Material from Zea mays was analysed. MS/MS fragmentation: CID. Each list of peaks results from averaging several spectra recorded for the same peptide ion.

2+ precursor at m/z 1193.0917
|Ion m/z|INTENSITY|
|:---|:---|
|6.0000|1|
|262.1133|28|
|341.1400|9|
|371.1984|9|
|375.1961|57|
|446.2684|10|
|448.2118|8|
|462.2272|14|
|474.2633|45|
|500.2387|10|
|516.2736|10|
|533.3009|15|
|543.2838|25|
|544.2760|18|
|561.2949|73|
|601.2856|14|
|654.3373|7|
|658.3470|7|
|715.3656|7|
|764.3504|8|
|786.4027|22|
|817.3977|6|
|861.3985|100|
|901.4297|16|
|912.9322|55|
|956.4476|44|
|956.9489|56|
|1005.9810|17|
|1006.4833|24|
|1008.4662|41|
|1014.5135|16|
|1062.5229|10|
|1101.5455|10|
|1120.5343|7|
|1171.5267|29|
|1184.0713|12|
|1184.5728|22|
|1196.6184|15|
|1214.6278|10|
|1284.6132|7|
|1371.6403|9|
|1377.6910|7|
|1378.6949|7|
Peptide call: FNIVSPGADLSIYFPYTESHK - confident, 99%
Elemental formula: C112H161N25O33; Explained intensity: 92%; Protein: Sucrose synthase 2 (SUS1, P49036); Organism: Zea mays; Order taken from the database: F1-N2, S19-K21
What each peak is: 262.11 b2+, 341.14 internal-PGAD, 371.20 y3+, 375.20 b3+, 446.27 a4+, 474.26 b4+, 500.24 y4+, 533.30 a5+, 543.28 b5-H2O+, 561.29 b5+, 601.29 y5+, 658.35 b6+, 715.37 b7+, 764.35 y6+, 786.40 b8+, 861.40 y7+, 901.43 b9+, 912.93 y16++, 956.45 y17++, 956.95 y17++ M+1, 1005.98 y18++, 1006.48 y18++ M+1, 1008.47 y8+, 1014.51 b10+, 1062.52 y19++, 1101.55 b11+, 1171.53 y9+, 1184.07 p-H2O++, 1184.57 p-NH3++, 1196.62 b12-H2O+, 1214.63 b12+, 1284.61 y10+, 1371.64 y11+, 1377.69 b13+, 1378.69 b13+ M+1